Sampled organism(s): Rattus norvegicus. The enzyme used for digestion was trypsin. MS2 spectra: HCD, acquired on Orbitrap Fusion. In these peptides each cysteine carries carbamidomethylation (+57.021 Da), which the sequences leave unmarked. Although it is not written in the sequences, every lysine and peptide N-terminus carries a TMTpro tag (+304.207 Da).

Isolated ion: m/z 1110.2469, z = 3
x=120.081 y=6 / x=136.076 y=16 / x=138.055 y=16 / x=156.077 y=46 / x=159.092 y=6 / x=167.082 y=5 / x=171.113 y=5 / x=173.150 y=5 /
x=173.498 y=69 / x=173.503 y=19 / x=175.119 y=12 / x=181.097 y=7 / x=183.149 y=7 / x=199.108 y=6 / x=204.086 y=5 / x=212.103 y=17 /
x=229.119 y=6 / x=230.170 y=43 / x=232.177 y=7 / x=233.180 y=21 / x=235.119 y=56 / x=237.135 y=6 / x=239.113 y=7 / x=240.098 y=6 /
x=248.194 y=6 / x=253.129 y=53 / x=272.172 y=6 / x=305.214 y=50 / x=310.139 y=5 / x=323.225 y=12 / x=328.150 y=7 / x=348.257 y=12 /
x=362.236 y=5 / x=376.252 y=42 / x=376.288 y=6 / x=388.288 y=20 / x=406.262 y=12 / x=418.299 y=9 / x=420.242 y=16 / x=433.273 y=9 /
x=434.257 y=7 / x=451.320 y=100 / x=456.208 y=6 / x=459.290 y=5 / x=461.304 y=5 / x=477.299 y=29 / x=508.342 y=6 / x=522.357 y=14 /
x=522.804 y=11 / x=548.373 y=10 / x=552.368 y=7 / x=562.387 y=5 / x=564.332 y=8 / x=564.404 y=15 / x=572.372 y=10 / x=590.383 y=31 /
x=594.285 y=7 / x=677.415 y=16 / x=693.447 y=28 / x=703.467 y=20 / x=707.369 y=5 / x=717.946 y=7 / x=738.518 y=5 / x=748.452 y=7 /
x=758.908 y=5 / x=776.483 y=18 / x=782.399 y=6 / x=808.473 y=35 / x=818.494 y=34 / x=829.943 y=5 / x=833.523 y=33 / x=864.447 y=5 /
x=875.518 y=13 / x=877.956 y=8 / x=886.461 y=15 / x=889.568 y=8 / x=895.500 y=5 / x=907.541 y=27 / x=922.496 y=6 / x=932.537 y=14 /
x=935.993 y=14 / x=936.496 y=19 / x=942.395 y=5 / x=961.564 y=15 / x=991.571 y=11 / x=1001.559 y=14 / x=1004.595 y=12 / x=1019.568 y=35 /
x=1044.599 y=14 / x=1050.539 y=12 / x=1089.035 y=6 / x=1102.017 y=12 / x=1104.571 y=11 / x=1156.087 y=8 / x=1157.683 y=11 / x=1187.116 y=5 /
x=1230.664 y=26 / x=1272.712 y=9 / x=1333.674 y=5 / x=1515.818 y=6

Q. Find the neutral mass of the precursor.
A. It comes to 3327.719 Da, via (m/z − 1.00728) × 3.

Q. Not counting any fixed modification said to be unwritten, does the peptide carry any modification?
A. No, none.

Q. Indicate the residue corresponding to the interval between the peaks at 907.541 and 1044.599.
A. The two peaks differ by 137.058; this matches histidine (H), residue mass 137.059.

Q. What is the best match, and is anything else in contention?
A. ATILDGGSPNPTEQQGWDLHVDEIK [99%]

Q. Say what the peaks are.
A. 159.092 (imm W), 305.214 (cleaved tag), 310.139 (int PTE-18), 328.150 (int PTE), 348.257 (a1), 376.252 (b1), 451.320 (y1), 456.208 (int PTEQ), 459.290 (b2-18), 477.299 (b2), 522.804 (y6^2), 562.387 (a3), 564.404 (y2), 572.372 (b3-18), 590.383 (b3), 693.447 (y3), 703.467 (b4), 808.473 (y4), 818.494 (b5), 875.518 (b6), 877.956 (y12-17^2), 886.461 (y12^2), 907.541 (y5), 932.537 (b7), 991.571 (a8), 1001.559 (b8-18), 1019.568 (b8), 1044.599 (y6), 1104.571 (p-17^3), 1157.683 (y7), 1230.664 (b10), 1272.712 (y8), 1515.818 (y10)